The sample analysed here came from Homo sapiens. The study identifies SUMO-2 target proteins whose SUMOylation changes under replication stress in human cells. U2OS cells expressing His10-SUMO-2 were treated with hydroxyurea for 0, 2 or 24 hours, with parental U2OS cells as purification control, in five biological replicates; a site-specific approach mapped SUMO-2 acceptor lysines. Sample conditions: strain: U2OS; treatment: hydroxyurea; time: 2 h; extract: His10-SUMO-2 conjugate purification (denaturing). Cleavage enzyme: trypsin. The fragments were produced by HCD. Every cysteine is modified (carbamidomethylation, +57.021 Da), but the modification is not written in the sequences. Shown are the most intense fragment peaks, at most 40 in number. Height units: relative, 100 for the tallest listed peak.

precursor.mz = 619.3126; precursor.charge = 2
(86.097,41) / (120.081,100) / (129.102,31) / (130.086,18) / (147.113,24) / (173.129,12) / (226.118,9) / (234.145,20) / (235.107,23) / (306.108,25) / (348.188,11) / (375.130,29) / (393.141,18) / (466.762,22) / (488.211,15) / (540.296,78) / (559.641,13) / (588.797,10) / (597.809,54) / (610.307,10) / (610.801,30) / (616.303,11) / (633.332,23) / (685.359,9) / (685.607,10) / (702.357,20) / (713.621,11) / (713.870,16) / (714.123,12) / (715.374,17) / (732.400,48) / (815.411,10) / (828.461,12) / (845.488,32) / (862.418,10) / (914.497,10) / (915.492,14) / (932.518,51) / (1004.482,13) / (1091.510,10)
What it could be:
1. (carb)-DFSLVRENSK - 0.99
Calculated monoisotopic mass: 1236.6099 Da; Source protein: Zinc finger MYM-type protein 4 (ZMYM4, Q5VZL5); Protein positions: 154-163; Taxon: Homo sapiens; Measured neutral mass: 1236.611 Da; Residues whose order the peaks leave open: R6-E7
Explained peaks: {"Imm-F": 120.081, "y9^2+": 540.296, "y8": 932.518, "y6": 732.400, "Imm-L/I": 86.097, "y7": 845.488, "y1-H2O": 129.102, "p-NH3^2+": 610.801, "b3-H2O": 375.130, "b2": 306.108, "y1": 147.113, "int. FS": 235.107, "y5": 633.332, "y8^2+": 466.762, "y2": 234.145, "b3": 393.141, "y1-NH3": 130.086, "y6-NH3": 715.374, "b4-H2O": 488.211, "y8-NH3": 915.492, "b8": 1004.482, "y7-NH3": 828.461, "y5-NH3": 616.303, "y3": 348.188, "p-H2O^2+": 610.307, "b9": 1091.510}